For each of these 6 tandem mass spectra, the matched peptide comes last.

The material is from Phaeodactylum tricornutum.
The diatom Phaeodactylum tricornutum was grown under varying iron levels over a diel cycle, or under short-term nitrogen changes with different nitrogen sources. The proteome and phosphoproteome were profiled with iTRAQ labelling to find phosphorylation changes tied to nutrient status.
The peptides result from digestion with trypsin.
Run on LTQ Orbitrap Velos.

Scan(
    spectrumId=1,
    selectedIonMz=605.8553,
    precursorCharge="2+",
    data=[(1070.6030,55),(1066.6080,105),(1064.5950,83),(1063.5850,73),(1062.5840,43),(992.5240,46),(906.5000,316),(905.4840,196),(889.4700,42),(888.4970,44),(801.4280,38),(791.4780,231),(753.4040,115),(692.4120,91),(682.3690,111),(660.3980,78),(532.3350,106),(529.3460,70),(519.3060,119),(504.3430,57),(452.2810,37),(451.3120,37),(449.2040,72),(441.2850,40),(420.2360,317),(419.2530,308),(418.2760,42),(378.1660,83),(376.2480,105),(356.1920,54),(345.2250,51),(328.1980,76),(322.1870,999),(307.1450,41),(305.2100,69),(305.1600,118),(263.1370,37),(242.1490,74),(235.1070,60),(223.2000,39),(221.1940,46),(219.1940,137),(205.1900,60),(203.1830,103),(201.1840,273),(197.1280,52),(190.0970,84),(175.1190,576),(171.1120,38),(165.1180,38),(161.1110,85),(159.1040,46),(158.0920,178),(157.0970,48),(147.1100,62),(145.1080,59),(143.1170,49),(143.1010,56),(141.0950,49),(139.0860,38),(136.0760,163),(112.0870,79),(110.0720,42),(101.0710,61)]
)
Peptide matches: {"(+304.21)-DVYAIGLR": 0.99}
Modifications: an iTRAQ 8-plex tag on the N-terminus; Error: -5.3 ppm; Observed mass: 1209.696 Da
Fragment annotation: 175.1190 -> y1, 345.2250 -> y3, 529.3460 -> y5, 692.4120 -> y6, 791.4780 -> y7, 420.2360 -> b1, 519.3060 -> b2, 682.3690 -> b3, 753.4040 -> b4, 158.0920 -> y1-NH3, 328.1980 -> y3-NH3, 441.2850 -> y4-NH3, 242.1490 -> AIG internal, 112.0870 -> Imm-R-NH3, 136.0760 -> Imm-Y, 305.2100 -> tag ion

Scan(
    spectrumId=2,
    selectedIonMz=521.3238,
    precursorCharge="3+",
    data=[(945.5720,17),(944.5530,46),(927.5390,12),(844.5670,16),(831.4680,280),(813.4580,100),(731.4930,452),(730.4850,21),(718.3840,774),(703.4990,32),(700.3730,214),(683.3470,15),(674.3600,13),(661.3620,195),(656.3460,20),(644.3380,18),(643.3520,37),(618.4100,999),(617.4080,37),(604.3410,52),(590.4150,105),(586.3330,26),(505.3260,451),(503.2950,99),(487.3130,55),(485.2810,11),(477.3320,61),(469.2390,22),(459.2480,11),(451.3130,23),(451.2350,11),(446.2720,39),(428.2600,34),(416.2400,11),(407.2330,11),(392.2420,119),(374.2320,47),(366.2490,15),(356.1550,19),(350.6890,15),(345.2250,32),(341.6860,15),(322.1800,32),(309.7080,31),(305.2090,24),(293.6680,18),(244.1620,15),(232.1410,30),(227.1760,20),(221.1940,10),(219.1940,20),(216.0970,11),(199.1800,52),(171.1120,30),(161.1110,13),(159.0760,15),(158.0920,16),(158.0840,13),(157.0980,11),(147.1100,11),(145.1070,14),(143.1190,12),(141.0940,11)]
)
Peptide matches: {"(+304.21)-SLLIIGGTGTLGR": 0.99}
Modifications: an iTRAQ 8-plex tag on the N-terminus; Error: -0.7 ppm; Observed mass: 1560.950 Da
Fragment annotation: 232.1410 -> y2, 345.2250 -> y3, 446.2720 -> y4, 503.2950 -> y5, 604.3410 -> y6, 661.3620 -> y7, 718.3840 -> y8, 831.4680 -> y9, 416.2400 -> y9^2, 944.5530 -> y10, 392.2420 -> b1, 505.3260 -> b2, 618.4100 -> b3, 731.4930 -> b4, 844.5670 -> b5, 158.0920 -> y1-NH3, 428.2600 -> y4-H2O, 485.2810 -> y5-H2O, 586.3330 -> y6-H2O, 293.6680 -> y6-H2O^2, 643.3520 -> y7-H2O, 644.3380 -> y7-NH3, 322.1800 -> y7-H2O^2, 700.3730 -> y8-H2O, 350.6890 -> y8-H2O^2, 813.4580 -> y9-H2O, 407.2330 -> y9-H2O^2, 927.5390 -> y10-NH3, 487.3130 -> b2-H2O, 477.3320 -> a2, 590.4150 -> a3, 703.4990 -> a4, 143.1190 -> IG-CO internal, 159.0760 -> GT internal, 171.1120 -> IG internal, 199.1800 -> LL-CO internal, 216.0970 -> GGT internal, 227.1760 -> LL internal

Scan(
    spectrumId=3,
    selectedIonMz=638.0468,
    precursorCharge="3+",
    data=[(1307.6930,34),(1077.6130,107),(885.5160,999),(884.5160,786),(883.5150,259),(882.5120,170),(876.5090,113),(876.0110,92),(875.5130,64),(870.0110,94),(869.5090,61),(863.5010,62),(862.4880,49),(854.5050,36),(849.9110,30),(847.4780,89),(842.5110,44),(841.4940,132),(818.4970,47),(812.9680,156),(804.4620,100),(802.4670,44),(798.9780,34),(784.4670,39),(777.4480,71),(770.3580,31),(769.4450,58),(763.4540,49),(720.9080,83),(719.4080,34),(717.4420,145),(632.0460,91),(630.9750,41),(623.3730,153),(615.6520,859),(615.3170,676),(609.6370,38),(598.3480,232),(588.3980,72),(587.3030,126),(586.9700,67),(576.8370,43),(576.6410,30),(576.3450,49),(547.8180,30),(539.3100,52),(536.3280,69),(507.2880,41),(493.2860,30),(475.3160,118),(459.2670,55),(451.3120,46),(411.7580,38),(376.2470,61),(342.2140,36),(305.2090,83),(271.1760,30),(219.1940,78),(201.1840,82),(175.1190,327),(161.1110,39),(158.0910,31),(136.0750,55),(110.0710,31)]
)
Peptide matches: {"(+304.21)-AVIETPRGPNTIAIR": 0.99}
Modifications: an iTRAQ 8-plex tag on the N-terminus; Error: -1.2 ppm; Observed mass: 1911.119 Da
Fragment annotation: 175.1190 -> y1, 784.4670 -> y7, 841.4940 -> y8, 547.8180 -> y10^2, 598.3480 -> y11^2, 719.4080 -> y13^2, 376.2470 -> b1, 475.3160 -> b2, 588.3980 -> b3, 717.4420 -> b4, 818.4970 -> b5, 536.3280 -> b7^2, 720.9080 -> b11^2, 777.4480 -> b12^2, 812.9680 -> b13^2, 869.5090 -> b14^2, 158.0910 -> y1-NH3, 271.1760 -> y2-NH3, 342.2140 -> y3-NH3, 1077.6130 -> y10-NH3, 539.3100 -> y10-NH3^2, 1307.6930 -> y12-NH3, 804.4620 -> b13-NH3^2, 632.0460 -> precursor-H2O^3, 305.2090 -> tag ion, 870.0110 -> b14^2 M+1

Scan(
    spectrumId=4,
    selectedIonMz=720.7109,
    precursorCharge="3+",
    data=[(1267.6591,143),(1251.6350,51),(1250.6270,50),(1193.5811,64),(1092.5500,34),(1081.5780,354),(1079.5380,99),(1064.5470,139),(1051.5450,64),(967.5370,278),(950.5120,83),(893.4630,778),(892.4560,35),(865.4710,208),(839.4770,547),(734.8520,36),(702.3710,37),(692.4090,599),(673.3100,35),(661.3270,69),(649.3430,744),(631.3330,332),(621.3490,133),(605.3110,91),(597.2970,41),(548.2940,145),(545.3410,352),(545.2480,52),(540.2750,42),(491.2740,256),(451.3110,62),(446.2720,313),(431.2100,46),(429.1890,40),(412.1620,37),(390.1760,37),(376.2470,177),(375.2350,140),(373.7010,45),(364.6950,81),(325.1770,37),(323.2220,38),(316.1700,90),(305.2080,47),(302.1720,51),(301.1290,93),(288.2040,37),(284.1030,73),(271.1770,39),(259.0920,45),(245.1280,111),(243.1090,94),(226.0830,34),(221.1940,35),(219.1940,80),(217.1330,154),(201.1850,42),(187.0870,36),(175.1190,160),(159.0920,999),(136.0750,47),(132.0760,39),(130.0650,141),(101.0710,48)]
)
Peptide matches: {"(+304.21)-ADGTPFWNQFFVASLR": 0.99}
Modifications: an iTRAQ 8-plex tag on the N-terminus; Error: +0.1 ppm; Observed mass: 2159.111 Da
Fragment annotation: 175.1190 -> y1, 288.2040 -> y2, 375.2350 -> y3, 446.2720 -> y4, 545.3410 -> y5, 692.4090 -> y6, 839.4770 -> y7, 967.5370 -> y8, 1081.5780 -> y9, 1267.6591 -> y10, 376.2470 -> b1, 491.2740 -> b2, 548.2940 -> b3, 649.3430 -> b4, 893.4630 -> b6, 1079.5380 -> b7, 1193.5811 -> b8, 271.1770 -> y2-NH3, 950.5120 -> y8-NH3, 1064.5470 -> y9-NH3, 1250.6270 -> y10-NH3, 631.3330 -> b4-H2O, 621.3490 -> a4, 865.4710 -> a6, 1051.5450 -> a7, 217.1330 -> PF-CO internal, 243.1090 -> NQ internal, 245.1280 -> PF internal, 301.1290 -> WN internal, 390.1760 -> NQF internal, 429.1890 -> WNQ internal, 431.2100 -> PFW internal, 545.2480 -> PFWN internal, 673.3100 -> PFWNQ internal, 101.0710 -> Imm-Q, 159.0920 -> Imm-W, 1251.6350 -> y10-NH3 M+1

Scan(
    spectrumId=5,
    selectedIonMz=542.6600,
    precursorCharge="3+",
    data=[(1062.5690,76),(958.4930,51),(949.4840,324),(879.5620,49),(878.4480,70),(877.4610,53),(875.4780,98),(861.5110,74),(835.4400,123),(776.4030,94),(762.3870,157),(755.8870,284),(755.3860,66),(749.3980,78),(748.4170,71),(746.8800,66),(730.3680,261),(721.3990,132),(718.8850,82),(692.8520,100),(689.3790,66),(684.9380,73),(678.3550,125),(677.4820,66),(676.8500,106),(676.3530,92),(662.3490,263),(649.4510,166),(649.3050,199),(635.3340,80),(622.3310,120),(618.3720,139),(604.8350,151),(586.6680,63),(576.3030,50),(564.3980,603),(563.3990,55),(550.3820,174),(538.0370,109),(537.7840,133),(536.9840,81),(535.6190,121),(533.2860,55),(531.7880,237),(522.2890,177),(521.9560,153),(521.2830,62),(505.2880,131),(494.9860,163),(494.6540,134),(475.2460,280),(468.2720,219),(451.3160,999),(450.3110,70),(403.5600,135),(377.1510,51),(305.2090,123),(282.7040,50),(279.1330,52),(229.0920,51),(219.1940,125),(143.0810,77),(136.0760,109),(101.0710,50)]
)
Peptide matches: {"(+304.21)-SETVNNLLK(+304.21)": 0.99}
Modifications: an iTRAQ 8-plex tag on the N-terminus and an iTRAQ 8-plex tag on K9; Error: -1.7 ppm; Observed mass: 1624.958 Da
Fragment annotation: 451.3160 -> y1, 564.3980 -> y2, 282.7040 -> y2^2, 677.4820 -> y3, 521.2830 -> b2, 622.3310 -> b3, 721.3990 -> b4, 835.4400 -> b5, 949.4840 -> b6, 1062.5690 -> b7, 536.9840 -> precursor-NH3^3, 305.2090 -> tag ion

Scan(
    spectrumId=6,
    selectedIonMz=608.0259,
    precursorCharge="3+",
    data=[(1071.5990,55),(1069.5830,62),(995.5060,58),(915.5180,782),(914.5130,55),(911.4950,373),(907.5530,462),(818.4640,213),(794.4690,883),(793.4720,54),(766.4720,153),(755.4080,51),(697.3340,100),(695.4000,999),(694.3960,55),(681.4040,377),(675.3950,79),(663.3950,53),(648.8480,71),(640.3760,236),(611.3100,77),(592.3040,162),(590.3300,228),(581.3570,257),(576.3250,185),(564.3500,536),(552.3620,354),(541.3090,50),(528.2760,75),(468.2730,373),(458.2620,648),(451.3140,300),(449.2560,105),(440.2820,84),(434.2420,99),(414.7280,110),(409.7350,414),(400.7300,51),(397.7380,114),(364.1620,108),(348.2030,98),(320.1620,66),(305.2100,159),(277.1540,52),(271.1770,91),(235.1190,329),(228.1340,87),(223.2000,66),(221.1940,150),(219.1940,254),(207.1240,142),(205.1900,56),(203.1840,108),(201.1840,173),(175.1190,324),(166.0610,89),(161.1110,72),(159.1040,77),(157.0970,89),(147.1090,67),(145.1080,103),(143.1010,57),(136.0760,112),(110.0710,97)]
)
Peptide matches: {"(+304.21)-YINVIPHETK(+304.21)": 0.99}
Modifications: an iTRAQ 8-plex tag on the N-terminus and an iTRAQ 8-plex tag on K10; Error: -2.8 ppm; Observed mass: 1821.056 Da
Fragment annotation: 451.3140 -> y1, 552.3620 -> y2, 681.4040 -> y3, 818.4640 -> y4, 409.7350 -> y4^2, 915.5180 -> y5, 458.2620 -> y5^2, 468.2730 -> b1, 581.3570 -> b2, 695.4000 -> b3, 794.4690 -> b4, 907.5530 -> b5, 663.3950 -> y3-H2O, 400.7300 -> y4-H2O^2, 449.2560 -> y5-H2O^2, 440.2820 -> a1, 766.4720 -> a4, 207.1240 -> PH-CO internal, 228.1340 -> IN internal, 235.1190 -> PH internal, 348.2030 -> IPH internal, 364.1620 -> PHE internal, 110.0710 -> Imm-H, 136.0760 -> Imm-Y, 305.2100 -> tag ion